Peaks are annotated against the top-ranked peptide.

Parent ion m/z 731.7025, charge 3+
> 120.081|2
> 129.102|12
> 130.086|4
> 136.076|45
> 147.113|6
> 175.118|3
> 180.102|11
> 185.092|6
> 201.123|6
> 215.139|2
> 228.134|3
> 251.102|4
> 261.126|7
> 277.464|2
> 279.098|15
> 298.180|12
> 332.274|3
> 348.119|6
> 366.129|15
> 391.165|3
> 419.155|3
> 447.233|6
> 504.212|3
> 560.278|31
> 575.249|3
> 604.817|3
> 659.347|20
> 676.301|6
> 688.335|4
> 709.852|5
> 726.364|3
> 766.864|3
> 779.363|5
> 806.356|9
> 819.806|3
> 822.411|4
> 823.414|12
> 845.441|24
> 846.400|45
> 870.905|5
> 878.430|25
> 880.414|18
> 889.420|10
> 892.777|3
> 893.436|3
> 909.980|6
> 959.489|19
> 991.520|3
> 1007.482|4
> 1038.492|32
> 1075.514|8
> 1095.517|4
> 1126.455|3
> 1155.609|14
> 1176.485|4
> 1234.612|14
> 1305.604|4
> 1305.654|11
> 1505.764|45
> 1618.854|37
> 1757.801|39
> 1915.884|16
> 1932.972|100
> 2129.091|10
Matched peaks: -
Proposed sequence: not identified
Measured neutral mass: 2192.086 Da

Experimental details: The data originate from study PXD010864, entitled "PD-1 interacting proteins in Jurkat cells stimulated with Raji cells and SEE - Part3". The biological material was derived from Homo sapiens. Sample details: strain: Jurkat T cells with Raji B cells; material: cell lysate; extract: Strep-Tactin affinity purification of PD-1 complexes. Enzyme: trypsin. Data acquired on Orbitrap Fusion Lumos. Fragment peaks have been charge-reduced to 1+ wherever their charge could be determined.